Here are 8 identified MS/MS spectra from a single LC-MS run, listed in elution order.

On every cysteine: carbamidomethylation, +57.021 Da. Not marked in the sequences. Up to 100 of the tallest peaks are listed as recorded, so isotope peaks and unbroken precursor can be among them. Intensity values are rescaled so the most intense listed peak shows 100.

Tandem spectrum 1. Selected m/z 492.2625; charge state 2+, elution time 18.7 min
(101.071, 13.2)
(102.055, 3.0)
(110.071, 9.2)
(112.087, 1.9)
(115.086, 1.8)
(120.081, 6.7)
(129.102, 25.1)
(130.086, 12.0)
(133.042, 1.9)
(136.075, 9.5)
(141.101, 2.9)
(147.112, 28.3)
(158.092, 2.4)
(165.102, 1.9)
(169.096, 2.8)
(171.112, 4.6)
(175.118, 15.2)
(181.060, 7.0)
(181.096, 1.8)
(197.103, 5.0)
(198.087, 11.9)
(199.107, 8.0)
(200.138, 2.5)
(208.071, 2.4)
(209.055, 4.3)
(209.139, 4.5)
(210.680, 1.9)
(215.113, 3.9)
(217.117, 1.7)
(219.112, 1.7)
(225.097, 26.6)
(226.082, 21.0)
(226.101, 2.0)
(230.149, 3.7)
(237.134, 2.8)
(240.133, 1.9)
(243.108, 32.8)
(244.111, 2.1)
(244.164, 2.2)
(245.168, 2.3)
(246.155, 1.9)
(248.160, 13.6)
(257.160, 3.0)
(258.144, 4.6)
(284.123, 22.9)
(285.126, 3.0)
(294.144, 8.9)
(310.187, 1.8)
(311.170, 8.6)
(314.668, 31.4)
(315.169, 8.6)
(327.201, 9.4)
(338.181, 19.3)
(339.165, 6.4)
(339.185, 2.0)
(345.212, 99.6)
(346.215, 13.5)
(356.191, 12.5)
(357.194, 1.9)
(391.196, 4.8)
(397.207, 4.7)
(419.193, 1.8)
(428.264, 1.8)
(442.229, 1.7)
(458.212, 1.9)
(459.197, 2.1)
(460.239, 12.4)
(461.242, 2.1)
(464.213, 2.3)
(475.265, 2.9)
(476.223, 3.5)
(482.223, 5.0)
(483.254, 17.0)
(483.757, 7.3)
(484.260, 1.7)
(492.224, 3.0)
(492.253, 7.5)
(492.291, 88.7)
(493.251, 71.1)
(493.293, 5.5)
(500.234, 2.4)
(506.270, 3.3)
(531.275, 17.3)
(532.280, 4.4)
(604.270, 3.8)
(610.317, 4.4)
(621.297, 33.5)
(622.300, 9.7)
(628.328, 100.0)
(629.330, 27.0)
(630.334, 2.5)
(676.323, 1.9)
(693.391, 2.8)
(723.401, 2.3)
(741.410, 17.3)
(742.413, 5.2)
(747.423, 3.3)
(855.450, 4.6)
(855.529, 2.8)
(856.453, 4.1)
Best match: QNLPADPTK [firm]
Chemical formula: C42H70N12O15 | Precursor error: +2.1 ppm | Share of listed intensity explained: 67% | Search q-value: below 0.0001 | Neutral mass: 982.510 Da | Residues the ladder does not order: none
Interpreted peaks:
101.071 a1
129.102 y1-H2O
130.086 y1-NH3
141.101 int. PA-CO
147.112 y1
169.096 int. PA
171.112 int. PT-CO
181.096 int. PT-H2O
199.107 int. PT
215.113 a2
225.097 b2-H2O
226.082 b2-NH3
226.101 b2-H2O M+1
230.149 y2-H2O
243.108 b2
244.111 b2 M+1
248.160 y2
284.123 int. PAD
285.126 int. PAD M+1
314.668 y6^2
315.169 y6^2 M+1
327.201 y3-H2O
338.181 b3-H2O
339.165 b3-NH3
339.185 b3-H2O M+1
345.212 y3
346.215 y3 M+1
356.191 b3
357.194 b3 M+1
397.207 int. LPAD
442.229 y4-H2O
460.239 y4
461.242 y4 M+1
482.223 int. PADPT
483.254 precursor-H2O^2
483.757 precursor-H2O^2 M+1
484.260 precursor-H2O^2 M+2
506.270 b5-H2O
531.275 y5
532.280 y5 M+1
610.317 y6-H2O
621.297 b6-H2O
622.300 b6-H2O M+1
628.328 y6
629.330 y6 M+1
630.334 y6 M+2
723.401 y7-H2O
741.410 y7
742.413 y7 M+1
855.450 y8
856.453 y8 M+1

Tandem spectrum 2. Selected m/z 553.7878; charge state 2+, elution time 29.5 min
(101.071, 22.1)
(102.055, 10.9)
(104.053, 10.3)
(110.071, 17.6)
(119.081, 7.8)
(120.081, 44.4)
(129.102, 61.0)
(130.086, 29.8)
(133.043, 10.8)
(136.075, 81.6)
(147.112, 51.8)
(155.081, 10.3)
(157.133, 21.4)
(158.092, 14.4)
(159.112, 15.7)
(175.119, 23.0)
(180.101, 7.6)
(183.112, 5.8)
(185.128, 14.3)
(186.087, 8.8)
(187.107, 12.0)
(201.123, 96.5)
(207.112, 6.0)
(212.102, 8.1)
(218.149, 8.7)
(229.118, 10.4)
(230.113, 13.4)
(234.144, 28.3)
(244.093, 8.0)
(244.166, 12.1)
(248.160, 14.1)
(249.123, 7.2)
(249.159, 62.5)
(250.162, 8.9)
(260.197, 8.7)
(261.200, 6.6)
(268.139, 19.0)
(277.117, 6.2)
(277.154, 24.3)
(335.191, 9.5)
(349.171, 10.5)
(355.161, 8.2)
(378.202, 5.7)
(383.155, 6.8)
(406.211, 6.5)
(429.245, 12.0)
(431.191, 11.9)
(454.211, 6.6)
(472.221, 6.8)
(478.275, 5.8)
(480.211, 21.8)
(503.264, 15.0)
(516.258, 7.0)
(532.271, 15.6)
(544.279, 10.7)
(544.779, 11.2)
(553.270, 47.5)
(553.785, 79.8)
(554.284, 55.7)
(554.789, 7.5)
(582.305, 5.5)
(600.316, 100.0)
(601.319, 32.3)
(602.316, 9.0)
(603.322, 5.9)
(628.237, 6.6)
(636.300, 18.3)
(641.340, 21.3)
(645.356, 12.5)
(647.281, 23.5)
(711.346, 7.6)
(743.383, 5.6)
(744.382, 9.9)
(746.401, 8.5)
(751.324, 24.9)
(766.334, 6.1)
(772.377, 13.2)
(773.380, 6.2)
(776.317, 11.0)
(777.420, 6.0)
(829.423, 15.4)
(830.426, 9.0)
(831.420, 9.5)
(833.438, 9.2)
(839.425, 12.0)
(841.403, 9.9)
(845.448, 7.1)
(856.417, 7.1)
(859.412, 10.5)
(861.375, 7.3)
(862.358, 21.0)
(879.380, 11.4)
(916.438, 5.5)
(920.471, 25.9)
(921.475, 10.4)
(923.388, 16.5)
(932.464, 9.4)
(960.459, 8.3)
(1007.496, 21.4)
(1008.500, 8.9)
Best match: [-17.0265]-QRPLYMSTK [firm]
Chemical formula: C49H79N13O14S | Precursor error: +1.8 ppm | Share of listed intensity explained: 33% | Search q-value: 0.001 | Neutral mass: 1105.561 Da | Residues the ladder does not order: Q1-R2, P3-L4
Interpreted peaks:
101.071 imm. Q
104.053 imm. M
129.102 y1-H2O
130.086 y1-NH3
136.075 imm. Y
147.112 y1
248.160 y2
268.139 b2
335.191 y3
472.221 b8-NH3^2
478.275 b4
544.779 precursor-H2O^2
553.785 precursor^2
554.284 precursor^2 M+1
554.789 precursor^2 M+2
641.340 b5
744.382 a6
772.377 b6
773.380 b6 M+1
831.420 a7
839.425 y7
841.403 b7-H2O
859.412 b7
932.464 a8
960.459 b8

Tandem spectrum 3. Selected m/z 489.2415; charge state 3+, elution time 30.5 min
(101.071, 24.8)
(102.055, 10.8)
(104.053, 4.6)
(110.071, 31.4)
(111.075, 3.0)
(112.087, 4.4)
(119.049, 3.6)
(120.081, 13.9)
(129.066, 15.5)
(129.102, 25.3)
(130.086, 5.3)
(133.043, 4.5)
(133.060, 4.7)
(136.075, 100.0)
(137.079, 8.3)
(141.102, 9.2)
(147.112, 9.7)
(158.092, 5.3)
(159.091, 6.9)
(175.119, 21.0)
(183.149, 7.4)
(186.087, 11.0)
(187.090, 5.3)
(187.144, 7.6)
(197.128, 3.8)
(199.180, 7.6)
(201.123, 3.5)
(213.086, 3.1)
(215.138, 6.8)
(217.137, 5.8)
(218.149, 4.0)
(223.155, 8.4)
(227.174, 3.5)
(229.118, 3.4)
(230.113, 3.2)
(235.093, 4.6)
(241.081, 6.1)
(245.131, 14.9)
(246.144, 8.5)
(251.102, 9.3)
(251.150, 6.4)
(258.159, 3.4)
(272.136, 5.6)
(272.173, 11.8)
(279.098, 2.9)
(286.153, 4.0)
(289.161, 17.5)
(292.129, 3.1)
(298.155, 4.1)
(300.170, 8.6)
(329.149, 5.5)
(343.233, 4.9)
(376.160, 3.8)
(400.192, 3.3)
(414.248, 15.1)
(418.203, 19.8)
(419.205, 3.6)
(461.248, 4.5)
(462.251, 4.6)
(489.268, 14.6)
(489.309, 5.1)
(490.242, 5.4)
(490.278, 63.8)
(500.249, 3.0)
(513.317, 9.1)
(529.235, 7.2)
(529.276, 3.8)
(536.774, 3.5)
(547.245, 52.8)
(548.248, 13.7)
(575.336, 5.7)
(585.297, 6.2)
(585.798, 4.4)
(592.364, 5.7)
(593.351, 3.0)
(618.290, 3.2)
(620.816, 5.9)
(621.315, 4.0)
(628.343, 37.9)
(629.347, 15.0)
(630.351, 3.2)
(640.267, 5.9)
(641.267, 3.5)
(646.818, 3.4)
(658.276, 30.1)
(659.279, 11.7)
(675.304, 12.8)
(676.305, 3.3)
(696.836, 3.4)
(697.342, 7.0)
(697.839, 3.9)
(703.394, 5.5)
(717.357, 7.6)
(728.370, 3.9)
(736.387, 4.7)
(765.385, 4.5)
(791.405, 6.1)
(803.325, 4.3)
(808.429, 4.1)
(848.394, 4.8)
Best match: KWVVDYQEENR [firm]
Chemical formula: C65H96N18O21 | Precursor error: +2.0 ppm | Share of listed intensity explained: 49% | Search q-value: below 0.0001 | Neutral mass: 1464.703 Da | Residues the ladder does not order: K1-W2
Interpreted peaks:
101.071 imm. Q
102.055 imm. E
112.087 imm. R-NH3
136.075 imm. Y
137.079 imm. Y M+1
158.092 b2^2
159.091 imm. W
175.119 y1
251.102 int. DY-CO
258.159 int. WV-CO
272.136 y2-NH3
279.098 int. DY
286.153 int. WV
289.161 y2
292.129 int. YQ
298.155 b2-NH3
329.149 y5-H2O^2
400.192 y3-H2O
414.248 b3
418.203 y3
419.205 y3 M+1
500.249 int. WVVD
513.317 b4
529.235 y4-H2O
547.245 y4
548.248 y4 M+1
628.343 b5
629.347 b5 M+1
630.351 b5 M+2
658.276 y5-NH3
659.279 y5-NH3 M+1
675.304 y5
676.305 y5 M+1
791.405 b6

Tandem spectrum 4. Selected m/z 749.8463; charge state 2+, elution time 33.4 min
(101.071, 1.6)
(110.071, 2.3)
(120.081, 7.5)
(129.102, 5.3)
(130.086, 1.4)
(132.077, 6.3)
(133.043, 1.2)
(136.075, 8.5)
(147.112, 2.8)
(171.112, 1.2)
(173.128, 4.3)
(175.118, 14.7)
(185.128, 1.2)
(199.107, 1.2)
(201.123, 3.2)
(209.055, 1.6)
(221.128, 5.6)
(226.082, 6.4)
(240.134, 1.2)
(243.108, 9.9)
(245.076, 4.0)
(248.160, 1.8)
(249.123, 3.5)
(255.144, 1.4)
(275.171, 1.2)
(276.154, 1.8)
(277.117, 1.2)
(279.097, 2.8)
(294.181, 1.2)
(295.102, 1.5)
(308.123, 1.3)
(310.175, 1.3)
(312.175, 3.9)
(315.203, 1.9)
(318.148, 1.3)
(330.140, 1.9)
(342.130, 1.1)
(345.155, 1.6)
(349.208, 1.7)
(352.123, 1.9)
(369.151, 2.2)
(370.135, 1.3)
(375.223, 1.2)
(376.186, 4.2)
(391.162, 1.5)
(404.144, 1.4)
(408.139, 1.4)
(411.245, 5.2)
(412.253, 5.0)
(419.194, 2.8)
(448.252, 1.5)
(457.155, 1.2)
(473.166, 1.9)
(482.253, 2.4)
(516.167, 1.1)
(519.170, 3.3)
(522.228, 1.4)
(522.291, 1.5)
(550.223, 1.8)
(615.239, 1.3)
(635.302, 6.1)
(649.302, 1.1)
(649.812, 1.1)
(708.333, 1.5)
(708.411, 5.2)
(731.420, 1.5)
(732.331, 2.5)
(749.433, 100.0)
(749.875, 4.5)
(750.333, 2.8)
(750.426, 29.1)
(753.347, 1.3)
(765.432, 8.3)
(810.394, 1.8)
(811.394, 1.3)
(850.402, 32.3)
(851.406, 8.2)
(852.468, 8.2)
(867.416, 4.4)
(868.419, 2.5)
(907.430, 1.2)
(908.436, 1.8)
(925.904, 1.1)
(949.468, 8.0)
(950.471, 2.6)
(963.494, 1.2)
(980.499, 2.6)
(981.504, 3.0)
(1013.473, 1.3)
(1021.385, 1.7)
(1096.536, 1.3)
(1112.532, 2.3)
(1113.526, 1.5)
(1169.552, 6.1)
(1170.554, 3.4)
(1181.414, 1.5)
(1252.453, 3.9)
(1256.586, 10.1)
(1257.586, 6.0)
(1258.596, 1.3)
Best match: NQSGYVPSNYVDR [firm]
Chemical formula: C64H95N19O23 | Precursor error: -4.5 ppm | Share of listed intensity explained: 29% | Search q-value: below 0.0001 | Neutral mass: 1497.678 Da | Residues the ladder does not order: N1-Q2, S8-D12
Interpreted peaks:
101.071 imm. Q
136.075 imm. Y
175.118 y1
226.082 b2-NH3
243.108 b2
308.123 int. SGY
330.140 b3
369.151 b4-H2O
370.135 b4-NH3
522.228 a5
550.223 b5
753.347 y6
850.402 y7
851.406 y7 M+1
949.468 y8
950.471 y8 M+1
1112.532 y9
1113.526 y9 M+1
1169.552 y10
1170.554 y10 M+1
1256.586 y11
1257.586 y11 M+1
1258.596 y11 M+2

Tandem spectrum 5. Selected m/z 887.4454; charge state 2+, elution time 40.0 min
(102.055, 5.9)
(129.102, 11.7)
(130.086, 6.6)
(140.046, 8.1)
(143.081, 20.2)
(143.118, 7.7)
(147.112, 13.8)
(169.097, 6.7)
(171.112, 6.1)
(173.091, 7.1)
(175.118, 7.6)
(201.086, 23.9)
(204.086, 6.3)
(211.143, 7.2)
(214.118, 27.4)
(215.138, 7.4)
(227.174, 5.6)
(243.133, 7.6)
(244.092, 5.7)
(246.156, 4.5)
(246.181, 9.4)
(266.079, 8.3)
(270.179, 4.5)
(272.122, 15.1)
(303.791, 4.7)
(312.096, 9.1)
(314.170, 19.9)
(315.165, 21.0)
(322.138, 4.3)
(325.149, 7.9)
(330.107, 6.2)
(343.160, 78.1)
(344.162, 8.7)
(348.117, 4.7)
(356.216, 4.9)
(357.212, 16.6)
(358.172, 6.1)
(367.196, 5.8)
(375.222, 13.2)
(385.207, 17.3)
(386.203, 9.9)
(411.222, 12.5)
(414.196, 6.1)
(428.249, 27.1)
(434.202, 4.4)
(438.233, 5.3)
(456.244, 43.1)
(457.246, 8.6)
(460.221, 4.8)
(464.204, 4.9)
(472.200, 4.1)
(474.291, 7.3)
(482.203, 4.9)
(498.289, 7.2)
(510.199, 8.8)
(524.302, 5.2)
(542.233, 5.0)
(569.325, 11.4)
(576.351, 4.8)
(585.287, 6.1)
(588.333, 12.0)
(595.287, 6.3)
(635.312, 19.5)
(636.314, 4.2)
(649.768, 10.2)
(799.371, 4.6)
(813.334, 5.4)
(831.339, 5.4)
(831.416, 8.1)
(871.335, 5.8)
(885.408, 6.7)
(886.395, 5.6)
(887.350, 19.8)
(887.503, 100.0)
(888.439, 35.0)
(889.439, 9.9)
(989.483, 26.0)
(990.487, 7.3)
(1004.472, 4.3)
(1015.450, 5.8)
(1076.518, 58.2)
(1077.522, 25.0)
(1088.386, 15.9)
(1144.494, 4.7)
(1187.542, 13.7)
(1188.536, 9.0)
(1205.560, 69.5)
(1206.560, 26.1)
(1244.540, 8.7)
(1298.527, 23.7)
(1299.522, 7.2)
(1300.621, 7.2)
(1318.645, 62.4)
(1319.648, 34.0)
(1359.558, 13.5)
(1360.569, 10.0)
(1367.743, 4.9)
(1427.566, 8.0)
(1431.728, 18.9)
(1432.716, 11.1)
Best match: AAAEIIESTGNENVEVK [firm]
Chemical formula: C74H124N20O30 | Precursor error: -1.7 ppm | Share of listed intensity explained: 60% | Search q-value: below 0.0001 | Neutral mass: 1772.876 Da | Residues the ladder does not order: T9-G10, N11-E12
Interpreted peaks:
102.055 imm. E
129.102 y1-H2O
130.086 y1-NH3
143.081 b2
147.112 y1
173.091 int. AE-CO
201.086 int. AE
214.118 b3
215.138 int. EI-CO
227.174 int. II
243.133 int. EI
244.092 int. NE
246.181 y2
272.122 int. AAE
314.170 int. AEI
315.165 a4
325.149 b4-H2O
343.160 b4
344.162 b4 M+1
356.216 int. EII
357.212 y3-H2O
375.222 y3
385.207 int. AAEI
428.249 a5
438.233 b5-H2O
456.244 b5
457.246 b5 M+1
472.200 int. ENVE
474.291 y4
569.325 b6
588.333 y5
831.416 y7
989.483 y9
990.487 y9 M+1
1076.518 y10
1077.522 y10 M+1
1187.542 y11-H2O
1188.536 y11-H2O M+1
1205.560 y11
1206.560 y11 M+1
1318.645 y12
1319.648 y12 M+1
1431.728 y13

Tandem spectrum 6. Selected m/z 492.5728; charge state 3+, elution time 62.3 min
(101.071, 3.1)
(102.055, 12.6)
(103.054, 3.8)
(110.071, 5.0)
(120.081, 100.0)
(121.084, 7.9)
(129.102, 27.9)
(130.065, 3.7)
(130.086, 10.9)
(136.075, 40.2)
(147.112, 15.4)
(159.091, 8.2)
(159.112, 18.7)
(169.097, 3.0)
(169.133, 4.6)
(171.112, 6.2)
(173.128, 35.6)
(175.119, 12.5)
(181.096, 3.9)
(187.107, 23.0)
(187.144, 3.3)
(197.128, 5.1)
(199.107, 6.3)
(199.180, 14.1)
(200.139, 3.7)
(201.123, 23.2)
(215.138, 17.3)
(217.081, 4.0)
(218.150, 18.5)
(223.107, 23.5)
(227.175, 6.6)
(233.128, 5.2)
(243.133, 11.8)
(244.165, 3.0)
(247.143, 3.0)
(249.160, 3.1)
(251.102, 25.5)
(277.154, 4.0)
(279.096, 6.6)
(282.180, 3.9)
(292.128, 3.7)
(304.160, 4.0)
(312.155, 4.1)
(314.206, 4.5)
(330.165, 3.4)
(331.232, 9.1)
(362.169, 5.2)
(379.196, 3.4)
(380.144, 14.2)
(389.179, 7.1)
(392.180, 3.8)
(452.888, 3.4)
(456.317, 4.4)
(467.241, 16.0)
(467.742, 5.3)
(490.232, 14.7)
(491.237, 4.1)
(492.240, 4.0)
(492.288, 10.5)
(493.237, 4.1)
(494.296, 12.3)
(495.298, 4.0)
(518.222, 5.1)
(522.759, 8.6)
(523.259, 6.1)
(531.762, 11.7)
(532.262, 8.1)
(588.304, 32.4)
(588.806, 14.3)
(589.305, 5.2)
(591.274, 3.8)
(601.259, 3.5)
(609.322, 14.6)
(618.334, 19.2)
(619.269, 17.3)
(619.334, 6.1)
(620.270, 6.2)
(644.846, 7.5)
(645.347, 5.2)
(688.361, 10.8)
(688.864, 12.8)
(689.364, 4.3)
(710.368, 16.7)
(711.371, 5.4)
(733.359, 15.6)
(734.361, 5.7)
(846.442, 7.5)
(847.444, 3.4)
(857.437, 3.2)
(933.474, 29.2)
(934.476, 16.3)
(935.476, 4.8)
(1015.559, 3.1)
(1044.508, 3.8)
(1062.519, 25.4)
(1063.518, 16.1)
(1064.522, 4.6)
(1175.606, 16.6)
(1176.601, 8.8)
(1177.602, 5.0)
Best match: TPYQEFTDYLAK [firm]
Chemical formula: C69H98N14O22 | Precursor error: -1.0 ppm | Share of listed intensity explained: 40% | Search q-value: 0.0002 | Neutral mass: 1474.697 Da | Residues the ladder does not order: T1-P2
Interpreted peaks:
101.071 imm. Q
102.055 imm. E
120.081 imm. F
121.084 imm. F M+1
129.102 y1-H2O
130.086 y1-NH3
136.075 imm. Y
147.112 y1
171.112 a2
181.096 b2-H2O
199.107 b2
200.139 y2-H2O
201.123 y2-NH3
218.150 y2
314.206 y3-NH3
331.232 y3
362.169 b3
380.144 int. TDY
389.179 int. PYQ
392.180 int. DYL
490.232 b4
491.237 b4 M+1
494.296 y4
495.298 y4 M+1
518.222 int. PYQE
591.274 a5
601.259 b5-H2O
609.322 y5
619.269 b5
620.270 b5 M+1
710.368 y6
711.371 y6 M+1
857.437 y7
Another precursor seems to contribute: VSILESLDKWER (3+, m/z 492.27): y1 175.119, b2 187.107, y2 304.160, y4 618.334, y5 733.359, y6 846.442, y7 933.474, y8 1062.519, y9 1175.606

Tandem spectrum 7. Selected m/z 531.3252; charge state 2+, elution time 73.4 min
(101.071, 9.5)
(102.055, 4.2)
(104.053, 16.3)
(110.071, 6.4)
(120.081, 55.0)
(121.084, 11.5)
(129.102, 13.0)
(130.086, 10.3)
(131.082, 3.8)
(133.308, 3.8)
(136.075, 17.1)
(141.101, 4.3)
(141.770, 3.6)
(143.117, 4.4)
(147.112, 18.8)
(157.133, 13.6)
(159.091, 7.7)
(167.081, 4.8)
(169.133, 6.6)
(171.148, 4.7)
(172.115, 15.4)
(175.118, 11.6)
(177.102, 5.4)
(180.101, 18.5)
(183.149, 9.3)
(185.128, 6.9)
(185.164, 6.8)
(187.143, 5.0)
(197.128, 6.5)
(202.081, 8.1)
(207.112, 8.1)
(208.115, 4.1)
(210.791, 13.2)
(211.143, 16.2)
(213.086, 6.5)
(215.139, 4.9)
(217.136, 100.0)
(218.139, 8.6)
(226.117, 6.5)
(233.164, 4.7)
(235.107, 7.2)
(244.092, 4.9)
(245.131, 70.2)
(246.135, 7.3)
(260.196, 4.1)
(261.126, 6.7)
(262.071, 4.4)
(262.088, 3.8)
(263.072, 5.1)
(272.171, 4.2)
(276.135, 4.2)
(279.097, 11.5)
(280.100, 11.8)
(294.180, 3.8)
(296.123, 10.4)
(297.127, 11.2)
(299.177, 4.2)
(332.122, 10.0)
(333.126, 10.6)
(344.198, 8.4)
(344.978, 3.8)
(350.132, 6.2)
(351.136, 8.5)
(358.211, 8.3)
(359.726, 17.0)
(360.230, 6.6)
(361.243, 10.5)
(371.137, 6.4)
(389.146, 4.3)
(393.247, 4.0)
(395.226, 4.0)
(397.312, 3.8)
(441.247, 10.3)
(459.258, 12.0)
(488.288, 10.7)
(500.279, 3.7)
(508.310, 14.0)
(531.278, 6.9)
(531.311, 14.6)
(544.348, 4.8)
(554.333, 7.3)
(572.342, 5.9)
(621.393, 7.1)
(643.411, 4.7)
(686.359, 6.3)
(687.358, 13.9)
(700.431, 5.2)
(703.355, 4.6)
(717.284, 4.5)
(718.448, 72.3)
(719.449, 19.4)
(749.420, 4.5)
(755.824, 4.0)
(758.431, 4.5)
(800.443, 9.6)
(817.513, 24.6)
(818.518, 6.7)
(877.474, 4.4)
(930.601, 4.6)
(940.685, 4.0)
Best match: MLVPIFTLK [firm]
Chemical formula: C52H88N10O11S | Precursor error: +0.4 ppm | Share of listed intensity explained: 57% | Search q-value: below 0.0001 | Neutral mass: 1060.636 Da | Residues the ladder does not order: none
Interpreted peaks:
104.053 imm. M
120.081 imm. F
121.084 imm. F M+1
129.102 y1-H2O
130.086 y1-NH3
147.112 y1
169.133 int. VP-CO
183.149 int. PI-CO
187.143 int. TL-CO
197.128 int. VP
211.143 int. PI
215.139 int. TL
217.136 a2
218.139 a2 M+1
245.131 b2
246.135 b2 M+1
260.196 y2
344.198 b3
358.211 int. PIF
359.726 y6^2
360.230 y6^2 M+1
361.243 y3
441.247 b4
459.258 int. PIFT
508.310 y4
554.333 b5
572.342 int. PIFTL
621.393 y5
700.431 y6-H2O
718.448 y6
719.449 y6 M+1
817.513 y7
818.518 y7 M+1
930.601 y8

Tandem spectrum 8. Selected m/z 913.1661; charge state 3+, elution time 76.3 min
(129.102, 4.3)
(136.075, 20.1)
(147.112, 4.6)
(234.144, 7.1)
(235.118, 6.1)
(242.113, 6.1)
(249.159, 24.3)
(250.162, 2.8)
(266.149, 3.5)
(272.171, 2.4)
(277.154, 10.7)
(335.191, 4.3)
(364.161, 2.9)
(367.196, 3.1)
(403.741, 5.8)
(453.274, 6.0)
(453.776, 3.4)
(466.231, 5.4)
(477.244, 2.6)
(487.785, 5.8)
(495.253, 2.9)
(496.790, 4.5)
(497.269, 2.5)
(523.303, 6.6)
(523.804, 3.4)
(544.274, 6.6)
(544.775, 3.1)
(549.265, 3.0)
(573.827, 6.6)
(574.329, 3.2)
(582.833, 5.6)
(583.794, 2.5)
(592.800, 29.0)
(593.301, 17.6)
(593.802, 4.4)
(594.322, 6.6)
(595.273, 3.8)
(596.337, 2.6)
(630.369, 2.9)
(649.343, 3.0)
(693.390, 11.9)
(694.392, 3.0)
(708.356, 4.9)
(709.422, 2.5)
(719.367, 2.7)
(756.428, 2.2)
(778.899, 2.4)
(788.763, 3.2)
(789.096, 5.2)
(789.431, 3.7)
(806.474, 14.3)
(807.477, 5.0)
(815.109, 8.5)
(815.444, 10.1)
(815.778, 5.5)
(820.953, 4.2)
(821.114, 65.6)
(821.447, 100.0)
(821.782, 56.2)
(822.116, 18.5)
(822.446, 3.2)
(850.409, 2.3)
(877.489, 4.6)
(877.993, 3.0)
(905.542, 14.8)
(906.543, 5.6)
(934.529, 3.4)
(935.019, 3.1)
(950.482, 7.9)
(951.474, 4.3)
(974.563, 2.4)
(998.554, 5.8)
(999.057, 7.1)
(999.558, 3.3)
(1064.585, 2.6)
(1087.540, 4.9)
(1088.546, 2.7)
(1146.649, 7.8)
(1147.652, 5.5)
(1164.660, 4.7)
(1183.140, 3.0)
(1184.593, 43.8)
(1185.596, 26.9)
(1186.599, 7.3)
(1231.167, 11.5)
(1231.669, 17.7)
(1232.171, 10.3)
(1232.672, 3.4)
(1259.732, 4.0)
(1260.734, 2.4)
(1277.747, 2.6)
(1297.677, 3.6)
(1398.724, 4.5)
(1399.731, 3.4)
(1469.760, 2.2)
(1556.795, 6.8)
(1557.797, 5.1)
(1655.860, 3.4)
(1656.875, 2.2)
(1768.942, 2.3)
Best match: YLPPATQVVLVSATLPHEILEMTSK [firm]
Chemical formula: C125H205N29O37S | Precursor error: -0.3 ppm | Share of listed intensity explained: 74% | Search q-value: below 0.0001 | Neutral mass: 2736.476 Da | Residues the ladder does not order: Y1-L2, P4-V9, E18-I19
Interpreted peaks:
129.102 y1-H2O
136.075 imm. Y
147.112 y1
234.144 y2
235.118 int. PH
249.159 a2
250.162 a2 M+1
266.149 int. PPA
277.154 b2
335.191 y3
364.161 int. PHE
367.196 int. PPAT
466.231 y4
477.244 int. LPHE
495.253 int. PPATQ
497.269 int. PATQV
544.274 y9^2
544.775 y9^2 M+1
583.794 y10-H2O^2
592.800 y10^2
593.301 y10^2 M+1
593.802 y10^2 M+2
594.322 int. PPATQV
595.273 y5
596.337 int. PATQVV
649.343 y11^2
708.356 y6
719.367 int. PHEILE
778.899 y14^2
788.763 y22^3
789.096 y22^3 M+1
789.431 y22^3 M+2
821.114 y23^3
821.447 y23^3 M+1
821.782 y23^3 M+2
822.116 y23^3 M+3
950.482 y8
1087.540 y9
1088.546 y9 M+1
1164.660 b11-NH3
1184.593 y10
1185.596 y10 M+1
1186.599 y10 M+2
1231.167 y23^2
1231.669 y23^2 M+1
1232.171 y23^2 M+2
1232.672 y23^2 M+3
1297.677 y11
1398.724 y12
1399.731 y12 M+1
1469.760 y13
1556.795 y14
1557.797 y14 M+1
1655.860 y15
1656.875 y15 M+1
1768.942 y16

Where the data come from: The sample derives from Actinia fragacea. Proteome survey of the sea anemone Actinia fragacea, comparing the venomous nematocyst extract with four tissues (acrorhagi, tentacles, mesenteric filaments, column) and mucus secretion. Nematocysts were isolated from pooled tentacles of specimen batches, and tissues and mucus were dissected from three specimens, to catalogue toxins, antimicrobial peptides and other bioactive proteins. Peptides were generated by digestion with trypsin. Mass spectrometer used: Q Exactive HF.